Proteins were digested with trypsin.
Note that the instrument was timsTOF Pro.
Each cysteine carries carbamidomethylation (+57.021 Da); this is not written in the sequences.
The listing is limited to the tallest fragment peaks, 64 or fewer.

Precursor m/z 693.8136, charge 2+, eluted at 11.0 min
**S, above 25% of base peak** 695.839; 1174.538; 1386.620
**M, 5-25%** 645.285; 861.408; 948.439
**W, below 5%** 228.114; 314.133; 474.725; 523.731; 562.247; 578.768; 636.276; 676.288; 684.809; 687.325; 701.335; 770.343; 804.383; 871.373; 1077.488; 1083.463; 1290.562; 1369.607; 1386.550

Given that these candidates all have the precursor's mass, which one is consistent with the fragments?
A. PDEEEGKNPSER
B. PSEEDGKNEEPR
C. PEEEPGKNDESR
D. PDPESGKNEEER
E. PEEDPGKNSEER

The answer is D. Matched b and y ions by option: 3 for A, 2 for B, 1 for C, 10 for D and 2 for E.

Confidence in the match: almost certain, 99%
Peak labels: int(PES) = 314.133; y(8)++ = 474.725; y(4)+ = 562.247; y(10)-H2O++ = 578.768; y(11)-H2O++ = 636.276; y(11)++ = 645.285; y(5)+ = 676.288; prec-H2O++ = 684.809; y(6)+ = 804.383; y(7)+ = 861.408; y(8)+ = 948.439; y(9)+ = 1077.488; b(10)+ = 1083.463; y(10)+ = 1174.538; prec+ = 1386.620